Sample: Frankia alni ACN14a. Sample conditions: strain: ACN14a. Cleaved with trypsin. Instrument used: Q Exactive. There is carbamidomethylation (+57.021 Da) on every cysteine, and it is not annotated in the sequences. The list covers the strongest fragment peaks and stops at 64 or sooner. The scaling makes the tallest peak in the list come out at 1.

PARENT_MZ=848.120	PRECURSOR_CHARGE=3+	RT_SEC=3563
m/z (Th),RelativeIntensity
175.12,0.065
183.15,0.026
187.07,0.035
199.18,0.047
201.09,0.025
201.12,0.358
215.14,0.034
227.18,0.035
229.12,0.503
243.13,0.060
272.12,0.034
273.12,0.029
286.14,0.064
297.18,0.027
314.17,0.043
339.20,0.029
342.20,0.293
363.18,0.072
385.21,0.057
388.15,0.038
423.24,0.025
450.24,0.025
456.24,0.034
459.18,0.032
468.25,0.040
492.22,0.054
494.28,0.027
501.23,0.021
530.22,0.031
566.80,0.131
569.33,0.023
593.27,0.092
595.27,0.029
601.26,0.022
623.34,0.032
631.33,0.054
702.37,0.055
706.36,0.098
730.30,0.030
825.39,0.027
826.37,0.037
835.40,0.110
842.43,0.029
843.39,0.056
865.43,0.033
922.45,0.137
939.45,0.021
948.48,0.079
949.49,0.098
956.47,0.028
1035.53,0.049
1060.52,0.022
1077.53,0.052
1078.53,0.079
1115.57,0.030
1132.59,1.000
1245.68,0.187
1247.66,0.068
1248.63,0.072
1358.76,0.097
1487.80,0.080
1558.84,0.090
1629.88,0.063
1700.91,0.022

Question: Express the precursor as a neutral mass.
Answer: Neutral mass: 2541.338 Da; formula: (m/z − 1.00728) × 3.

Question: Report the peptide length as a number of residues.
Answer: 24 residues.

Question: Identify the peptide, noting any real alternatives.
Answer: DLLLDSNAAAAELLPLGYAHATFR
Match probability: 0.90

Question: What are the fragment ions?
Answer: y(1) (175.12), internal-LL-CO (199.18), internal-AE (201.09), a(2) (201.12), internal-EL-CO (215.14), internal-LL (227.18), b(2) (229.12), internal-EL (243.13), internal-AAE (272.12), internal-SNA (273.12), internal-AEL (314.17), b(3) (342.20), internal-DSNA (388.15), y(3) (423.24), y(10)++ (566.80), y(11)++ (623.34), y(5) (631.33), y(6) (702.37), b(8) (842.43), y(7) (865.43), y(8) (922.45), y(9) (1035.53), y(10)-NH3 (1115.57), y(10) (1132.59), y(11) (1245.68), y(12) (1358.76), y(13) (1487.80), y(14) (1558.84), y(15) (1629.88), y(16) (1700.91)
Looks chimeric with: EGVVTVEESNTFGLELELTEGMR/3 at m/z 847.08, with b(2) (187.07), b(3) (286.14), y(3) (363.18), b(4) (385.21), y(4) (492.22), y(5) (593.27), y(6) (706.36), y(7) (835.40), y(8) (948.48), y(9) (1077.53)